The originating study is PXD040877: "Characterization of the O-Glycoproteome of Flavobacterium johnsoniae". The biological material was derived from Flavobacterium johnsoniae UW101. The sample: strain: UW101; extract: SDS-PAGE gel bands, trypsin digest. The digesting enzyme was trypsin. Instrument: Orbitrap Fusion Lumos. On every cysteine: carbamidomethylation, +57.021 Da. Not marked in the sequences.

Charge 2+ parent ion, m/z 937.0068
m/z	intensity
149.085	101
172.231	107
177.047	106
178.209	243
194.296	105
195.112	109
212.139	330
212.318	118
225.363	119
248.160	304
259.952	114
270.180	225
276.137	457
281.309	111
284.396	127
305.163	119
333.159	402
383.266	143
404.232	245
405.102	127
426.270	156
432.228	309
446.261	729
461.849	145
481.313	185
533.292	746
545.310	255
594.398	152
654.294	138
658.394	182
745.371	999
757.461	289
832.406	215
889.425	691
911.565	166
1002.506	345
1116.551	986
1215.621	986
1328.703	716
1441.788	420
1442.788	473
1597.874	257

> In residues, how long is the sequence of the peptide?
18 residues in total.

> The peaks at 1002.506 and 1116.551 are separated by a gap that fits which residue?
The two peaks differ by 114.045; this matches asparagine (N), residue mass 114.043.

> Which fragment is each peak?
212.139 is b2-CH4SO; 248.160 is y2; 270.180 is GVL internal; 276.137 is b2; 305.163 is a3; 333.159 is b3; 383.266 is GVLL internal; 404.232 is a4; 432.228 is b4; 446.261 is y4; 481.313 is b5-CH4SO; 533.292 is y5; 545.310 is b5; 594.398 is b6-CH4SO; 658.394 is b6; 745.371 is y7; 757.461 is b7; 832.406 is y8; 889.425 is y9; 1002.506 is y10; 1116.551 is y11; 1215.621 is y12; 1328.703 is y13; 1441.788 is y14; 1442.788 is y14 isotope; 1597.874 is y16

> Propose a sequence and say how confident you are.
M(ox)KGVLLVNLGSPDSPTTK
Probability: 0.99

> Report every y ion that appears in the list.
y2, y4, y5, y7, y8, y9, y10, y11, y12, y13, y14 and y16.

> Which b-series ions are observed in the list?
b2, b3, b4, b5, b6 and b7.

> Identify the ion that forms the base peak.
At m/z 745.371: y7, corresponding to the last 7 residues (PDSPTTK), charge 1+.

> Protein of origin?
Ferrochelatase (hemH, A5FLE0), residues 1 to 18.